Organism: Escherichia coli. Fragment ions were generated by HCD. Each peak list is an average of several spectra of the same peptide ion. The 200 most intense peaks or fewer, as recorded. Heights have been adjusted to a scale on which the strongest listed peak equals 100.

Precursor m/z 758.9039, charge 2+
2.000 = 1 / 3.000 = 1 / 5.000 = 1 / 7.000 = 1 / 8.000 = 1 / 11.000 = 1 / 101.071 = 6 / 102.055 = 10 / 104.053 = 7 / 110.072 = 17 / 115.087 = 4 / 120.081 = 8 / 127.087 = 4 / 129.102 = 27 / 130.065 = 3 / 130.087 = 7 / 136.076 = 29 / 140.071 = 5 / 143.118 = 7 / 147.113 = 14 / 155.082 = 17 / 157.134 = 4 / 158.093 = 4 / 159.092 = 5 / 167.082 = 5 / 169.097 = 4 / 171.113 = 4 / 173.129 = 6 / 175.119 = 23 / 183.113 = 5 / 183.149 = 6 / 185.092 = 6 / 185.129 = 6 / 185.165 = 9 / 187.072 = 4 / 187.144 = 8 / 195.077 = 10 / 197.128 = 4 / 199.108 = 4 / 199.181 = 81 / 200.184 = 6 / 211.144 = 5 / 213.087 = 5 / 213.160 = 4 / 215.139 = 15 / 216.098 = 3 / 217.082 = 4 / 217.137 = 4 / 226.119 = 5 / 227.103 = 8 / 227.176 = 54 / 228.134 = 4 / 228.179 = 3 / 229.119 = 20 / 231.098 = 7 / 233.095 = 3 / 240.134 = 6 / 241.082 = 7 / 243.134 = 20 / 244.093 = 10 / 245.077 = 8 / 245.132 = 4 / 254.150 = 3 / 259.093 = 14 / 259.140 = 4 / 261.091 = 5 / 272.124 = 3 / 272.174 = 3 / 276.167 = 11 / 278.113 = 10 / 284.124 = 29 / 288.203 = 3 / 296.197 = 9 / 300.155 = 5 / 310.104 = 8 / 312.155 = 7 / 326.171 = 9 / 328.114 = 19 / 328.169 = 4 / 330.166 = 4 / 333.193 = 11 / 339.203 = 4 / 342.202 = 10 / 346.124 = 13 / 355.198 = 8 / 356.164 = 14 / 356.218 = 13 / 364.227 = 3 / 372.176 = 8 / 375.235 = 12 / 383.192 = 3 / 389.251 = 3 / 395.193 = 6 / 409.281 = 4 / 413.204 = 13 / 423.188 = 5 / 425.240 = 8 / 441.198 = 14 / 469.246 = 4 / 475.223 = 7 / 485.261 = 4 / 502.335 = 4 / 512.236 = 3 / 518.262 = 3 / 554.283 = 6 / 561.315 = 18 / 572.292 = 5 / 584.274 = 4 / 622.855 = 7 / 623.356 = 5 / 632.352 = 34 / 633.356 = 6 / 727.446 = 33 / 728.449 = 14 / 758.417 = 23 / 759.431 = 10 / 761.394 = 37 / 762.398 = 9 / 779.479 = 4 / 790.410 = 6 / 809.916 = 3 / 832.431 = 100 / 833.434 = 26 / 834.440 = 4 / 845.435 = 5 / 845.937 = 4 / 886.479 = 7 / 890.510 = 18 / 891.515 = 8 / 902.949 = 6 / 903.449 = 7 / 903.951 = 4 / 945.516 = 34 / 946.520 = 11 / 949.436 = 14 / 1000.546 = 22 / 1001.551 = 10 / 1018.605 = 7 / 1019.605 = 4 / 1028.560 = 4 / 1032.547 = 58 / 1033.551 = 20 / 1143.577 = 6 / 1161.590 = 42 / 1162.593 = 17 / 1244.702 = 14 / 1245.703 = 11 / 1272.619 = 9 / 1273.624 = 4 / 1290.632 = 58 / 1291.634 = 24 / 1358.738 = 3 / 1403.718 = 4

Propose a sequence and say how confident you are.
LLEESIAEAWVTR
Certainty: secure, 99%
Could also be: none close

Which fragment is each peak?
immonium E 102.055
int. IA-CO 157.134
y1-NH3 158.093
immonium W 159.092
y1 175.119
int. IA 185.129
a2 199.181
a2 M+1 200.184
int. LE-CO 215.139
int. ES 217.082
b2 227.176
b2 M+1 228.179
int. EE-CO 231.098
int. EE-H2O 241.082
int. LE 243.134
int. EE 259.093
y2-NH3 259.140
int. AEA 272.124
y2 276.167
int. ESI-H2O 312.155
int. EES-H2O 328.114
int. ESI 330.166
int. EES 346.124
b3 356.218
int. LEE 372.176
y3 375.235
b4 485.261
b5-H2O 554.283
y4 561.315
b5 572.292
y5 632.352
y5 M+1 633.356
y6 761.394
y6 M+1 762.398
y7 832.431
y7 M+1 833.434
y7 M+2 834.440
y8 945.516
y8 M+1 946.520
y9 1032.547
y9 M+1 1033.551
y10-H2O 1143.577
y10 1161.590
y10 M+1 1162.593
y11-H2O 1272.619
y11-H2O M+1 1273.624
y11 1290.632
y11 M+1 1291.634
y12 1403.718

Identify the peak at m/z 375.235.
Assignment for m/z 375.235: y3, i.e. the last 3 residues (VTR), charge 1+.

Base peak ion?
The peak at m/z 832.431 comes from y7, that is, the last 7 residues (AEAWVTR), charge 1+.

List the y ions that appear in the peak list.
y1, y2, y3, y4, y5, y6, y7, y8, y9, y10, y11 and y12.